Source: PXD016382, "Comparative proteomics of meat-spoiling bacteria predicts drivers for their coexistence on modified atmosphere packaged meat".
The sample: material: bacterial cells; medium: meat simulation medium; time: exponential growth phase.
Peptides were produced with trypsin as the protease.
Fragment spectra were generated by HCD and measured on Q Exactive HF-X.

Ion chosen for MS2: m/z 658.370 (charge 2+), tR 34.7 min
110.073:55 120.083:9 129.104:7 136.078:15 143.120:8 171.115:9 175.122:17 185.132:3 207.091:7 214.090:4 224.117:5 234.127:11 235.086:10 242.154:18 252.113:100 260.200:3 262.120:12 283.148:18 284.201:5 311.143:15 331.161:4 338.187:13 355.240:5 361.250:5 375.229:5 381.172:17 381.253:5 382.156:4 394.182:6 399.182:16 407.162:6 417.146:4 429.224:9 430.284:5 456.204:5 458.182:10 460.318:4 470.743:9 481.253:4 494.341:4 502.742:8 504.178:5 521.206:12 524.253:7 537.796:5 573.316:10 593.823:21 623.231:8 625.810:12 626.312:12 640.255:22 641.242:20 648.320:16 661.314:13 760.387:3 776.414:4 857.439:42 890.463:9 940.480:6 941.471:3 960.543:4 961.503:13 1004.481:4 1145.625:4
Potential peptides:
#1 AVALANKPNFDR - 0.99
Mods: none | Elemental formula: C58H94N18O17 | Theoretical neutral mass: 1314.7044 Da | Share of listed intensity explained: 18% | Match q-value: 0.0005 | Cleavage: one end was not made by the enzyme | Order not shown by the fragments: A1-V2, P8-D11
Labelled peaks: 120.083 imm. F, 143.120 a2, 171.115 b2, 175.122 y1, 242.154 b3, 355.240 b4, 481.253 y8 2+, 537.796 y9 2+, 573.316 y10 2+, 648.320 y5, 776.414 y6, 890.463 y7, 961.503 y8, 1145.625 y10